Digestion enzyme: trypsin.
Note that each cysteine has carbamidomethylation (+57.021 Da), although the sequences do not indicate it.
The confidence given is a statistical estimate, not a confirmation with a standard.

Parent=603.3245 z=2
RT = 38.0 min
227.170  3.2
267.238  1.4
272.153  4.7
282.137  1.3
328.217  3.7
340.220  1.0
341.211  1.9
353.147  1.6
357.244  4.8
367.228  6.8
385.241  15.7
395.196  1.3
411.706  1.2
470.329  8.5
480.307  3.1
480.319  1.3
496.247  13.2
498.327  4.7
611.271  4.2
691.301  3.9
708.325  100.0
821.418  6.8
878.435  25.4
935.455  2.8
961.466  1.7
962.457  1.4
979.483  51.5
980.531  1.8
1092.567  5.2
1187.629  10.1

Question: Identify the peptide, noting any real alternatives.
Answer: ILTGLPDTYGR
Confidence: firm, 99%

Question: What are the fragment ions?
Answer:
227.170 b2
328.217 b3
357.244 a4
367.228 b4-H2O
385.241 b4
395.196 y3
470.329 a5
480.319 b5-H2O
496.247 y4
498.327 b5
611.271 y5
691.301 y6-NH3
708.325 y6
821.418 y7
878.435 y8
961.466 y9-H2O
962.457 y9-NH3
979.483 y9
1092.567 y10

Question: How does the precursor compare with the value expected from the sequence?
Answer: Using the theoretical m/z of 603.3299, one obtains an error of -8.9 ppm.

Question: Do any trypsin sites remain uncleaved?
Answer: No missed cleavages.

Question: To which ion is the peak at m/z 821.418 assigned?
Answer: That peak, m/z 821.418, is y7: the last 7 residues (LPDTYGR), charge 1+.

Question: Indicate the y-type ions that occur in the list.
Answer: y3, y4, y5, y6, y7, y8, y9 and y10.